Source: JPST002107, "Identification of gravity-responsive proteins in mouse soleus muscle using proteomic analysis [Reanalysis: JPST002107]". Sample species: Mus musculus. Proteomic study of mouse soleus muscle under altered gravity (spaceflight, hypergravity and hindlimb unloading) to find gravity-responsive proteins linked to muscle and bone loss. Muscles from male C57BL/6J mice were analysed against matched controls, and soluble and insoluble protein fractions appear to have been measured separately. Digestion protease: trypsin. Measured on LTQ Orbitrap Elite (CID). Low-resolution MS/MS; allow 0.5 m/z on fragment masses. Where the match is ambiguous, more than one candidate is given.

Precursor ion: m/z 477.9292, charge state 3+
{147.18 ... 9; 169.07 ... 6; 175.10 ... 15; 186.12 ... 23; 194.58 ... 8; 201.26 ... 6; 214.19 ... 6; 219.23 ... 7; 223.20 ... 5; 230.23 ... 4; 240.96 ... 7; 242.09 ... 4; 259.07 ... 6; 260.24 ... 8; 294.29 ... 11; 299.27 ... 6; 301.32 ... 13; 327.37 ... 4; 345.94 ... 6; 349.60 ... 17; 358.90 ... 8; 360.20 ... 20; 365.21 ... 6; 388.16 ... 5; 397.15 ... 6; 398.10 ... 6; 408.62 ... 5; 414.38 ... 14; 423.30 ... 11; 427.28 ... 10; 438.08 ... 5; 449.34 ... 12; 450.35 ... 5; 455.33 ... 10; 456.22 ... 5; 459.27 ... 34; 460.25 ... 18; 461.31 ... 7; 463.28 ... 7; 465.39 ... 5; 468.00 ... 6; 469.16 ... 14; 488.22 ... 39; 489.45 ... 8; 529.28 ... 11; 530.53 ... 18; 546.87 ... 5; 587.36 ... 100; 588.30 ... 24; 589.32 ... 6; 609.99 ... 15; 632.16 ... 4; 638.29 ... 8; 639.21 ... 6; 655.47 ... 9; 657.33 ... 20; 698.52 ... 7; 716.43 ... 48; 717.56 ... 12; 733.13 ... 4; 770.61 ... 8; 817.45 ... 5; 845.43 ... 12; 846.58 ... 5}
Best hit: RMSLVEEGAVK[+57.0215]R
Reliability: good
Competing matches: none
PTMs: carbamidomethylation on K11
Chemical formula: C59H106N20O19S
Explained intensity: 46%
Bond coverage: 7 of 11
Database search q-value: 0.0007
Peak labels: 587.36 = y5 or b5, 716.43 = y6, 488.22 = b4, 459.27 = y3, 360.20 = y2, 175.10 = y1, 414.38 = b7-H2O(2+) or y7-H2O(2+), 845.43 = y7 or b7, 717.56 = y6+i, 529.28 = y9(2+), 294.29 = b5(2+) or y5(2+), 423.30 = y7(2+) or b7(2+), 260.24 = a2, 638.29 = y11(2+), 358.90 = y6(2+) or b6(2+), 230.23 = y3(2+)